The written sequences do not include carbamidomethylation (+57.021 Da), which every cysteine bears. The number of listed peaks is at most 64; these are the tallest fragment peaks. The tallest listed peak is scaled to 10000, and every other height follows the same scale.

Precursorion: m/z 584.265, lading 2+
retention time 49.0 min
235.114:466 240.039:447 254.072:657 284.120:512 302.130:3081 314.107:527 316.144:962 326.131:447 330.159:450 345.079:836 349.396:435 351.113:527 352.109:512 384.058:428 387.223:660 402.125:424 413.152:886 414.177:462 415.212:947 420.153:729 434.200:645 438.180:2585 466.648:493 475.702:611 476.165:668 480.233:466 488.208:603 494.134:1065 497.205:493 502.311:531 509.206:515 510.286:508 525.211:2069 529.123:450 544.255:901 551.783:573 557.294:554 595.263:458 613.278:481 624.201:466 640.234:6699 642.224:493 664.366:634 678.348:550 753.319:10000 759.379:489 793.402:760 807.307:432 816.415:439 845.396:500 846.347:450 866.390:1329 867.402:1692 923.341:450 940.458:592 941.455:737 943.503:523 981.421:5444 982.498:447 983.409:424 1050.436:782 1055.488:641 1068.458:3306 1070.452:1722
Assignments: 438.180 (y3 +CMK), 525.211 (y4 +S), 640.234 (y5 +D), 753.319 (y6 +I), 866.390 (y7 +L), 981.421 (y8 +D), 1068.458 (y9 +S), 302.130 (b3 +VSD), 415.212 (b4 +L), 1050.436 (y9-18), 284.120 (b3-18), 510.286 (b5-18), 316.144 (internal-SDL), 494.134 (internal-DSCM)
Suggested sequence: VSDLIDSCMK (high, 99%)
Molecular formula: C47H82N12O18S2
Monoisotopic mass: 1166.5311 Da
Backbone bonds with an ion: 7 of 9
Precursor neutral mass: 1166.515 Da
Termini: one end was not made by the enzyme

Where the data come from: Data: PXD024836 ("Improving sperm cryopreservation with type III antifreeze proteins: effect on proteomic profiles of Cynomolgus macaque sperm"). Sample details: organism: Macaca fascicularis; material: sperm. For digestion, trypsin was used. Instrument | timsTOF Pro.